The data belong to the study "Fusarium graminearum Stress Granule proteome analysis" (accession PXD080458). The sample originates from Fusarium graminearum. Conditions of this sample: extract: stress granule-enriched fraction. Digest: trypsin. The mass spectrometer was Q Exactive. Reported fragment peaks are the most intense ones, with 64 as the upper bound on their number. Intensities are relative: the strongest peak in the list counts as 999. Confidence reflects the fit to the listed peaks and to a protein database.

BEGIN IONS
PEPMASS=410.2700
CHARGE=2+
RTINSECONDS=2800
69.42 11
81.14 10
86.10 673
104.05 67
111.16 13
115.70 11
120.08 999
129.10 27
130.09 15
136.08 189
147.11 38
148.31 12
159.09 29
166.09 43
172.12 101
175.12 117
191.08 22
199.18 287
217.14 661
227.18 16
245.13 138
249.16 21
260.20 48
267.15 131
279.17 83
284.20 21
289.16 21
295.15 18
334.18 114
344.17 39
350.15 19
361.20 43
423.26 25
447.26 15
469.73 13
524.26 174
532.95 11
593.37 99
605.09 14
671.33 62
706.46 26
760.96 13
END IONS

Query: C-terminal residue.
Lysine, K.

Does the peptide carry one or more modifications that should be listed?
Nope.

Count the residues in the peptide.
Length: 7 residues.

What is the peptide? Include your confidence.
LIGLYLK
Conf.: 0.99
Alternative assignments: none

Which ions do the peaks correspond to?
- L/I immonium, 86.10
- y1-H2O, 129.10
- y1-NH3, 130.09
- Y immonium, 136.08
- y1, 147.11
- a2, 199.18
- b2, 227.18
- y2, 260.20
- b3, 284.20
- int. GLY, 334.18
- y3, 423.26
- int. IGLY, 447.26
- y5, 593.37
- y6, 706.46